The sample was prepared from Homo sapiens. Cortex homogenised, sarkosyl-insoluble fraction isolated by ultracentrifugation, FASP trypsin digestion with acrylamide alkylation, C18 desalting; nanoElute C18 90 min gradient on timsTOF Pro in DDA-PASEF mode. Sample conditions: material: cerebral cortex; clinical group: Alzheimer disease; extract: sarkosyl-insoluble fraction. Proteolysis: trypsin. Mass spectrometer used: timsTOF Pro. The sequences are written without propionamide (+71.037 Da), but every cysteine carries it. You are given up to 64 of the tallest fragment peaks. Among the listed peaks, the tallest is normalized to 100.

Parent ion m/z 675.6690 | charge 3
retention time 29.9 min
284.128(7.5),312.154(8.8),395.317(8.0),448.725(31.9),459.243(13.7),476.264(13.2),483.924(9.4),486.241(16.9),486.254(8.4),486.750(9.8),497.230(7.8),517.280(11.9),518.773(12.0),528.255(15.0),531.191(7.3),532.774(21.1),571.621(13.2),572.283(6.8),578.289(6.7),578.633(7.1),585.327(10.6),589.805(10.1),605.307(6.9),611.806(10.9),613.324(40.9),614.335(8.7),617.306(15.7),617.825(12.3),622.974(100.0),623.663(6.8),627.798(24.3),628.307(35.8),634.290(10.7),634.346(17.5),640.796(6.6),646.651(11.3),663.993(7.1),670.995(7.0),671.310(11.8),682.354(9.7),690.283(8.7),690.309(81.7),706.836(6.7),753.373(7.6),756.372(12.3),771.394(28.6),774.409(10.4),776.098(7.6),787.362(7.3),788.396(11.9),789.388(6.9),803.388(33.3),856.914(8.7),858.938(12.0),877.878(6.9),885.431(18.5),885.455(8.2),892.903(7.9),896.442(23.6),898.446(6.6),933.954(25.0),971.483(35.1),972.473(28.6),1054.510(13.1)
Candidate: SAPGHALHPGEPALGEAEER
Assignment confidence: very likely, 90%
Mods: none
Molecular formula: C86H133N27O30
Precursor error: +6.9 ppm
Explained intensity: 49%
Bonds covered: 9 of 19
Source protein: Microtubule-associated protein 1A (MAP1A, P78559)
Residues: 964-983
Species: Homo sapiens
Residues whose order the peaks leave open: A6-H8, P9-E11, P12-A13, G15-R20
Ions assigned:
y6 690.31
y7 803.39
y9 971.48
y9^2 486.24
y12^2 627.80
y15^2 788.40
y16^2 856.91
y17^2 885.43
y18^2 933.95
y18^3 622.97
y19^3 646.65
b8 771.39
b11 1054.51
b13^2 611.81
b8-18 753.37
int. HALH 459.24
int. PGHAL 476.26
int. PGHALH 613.32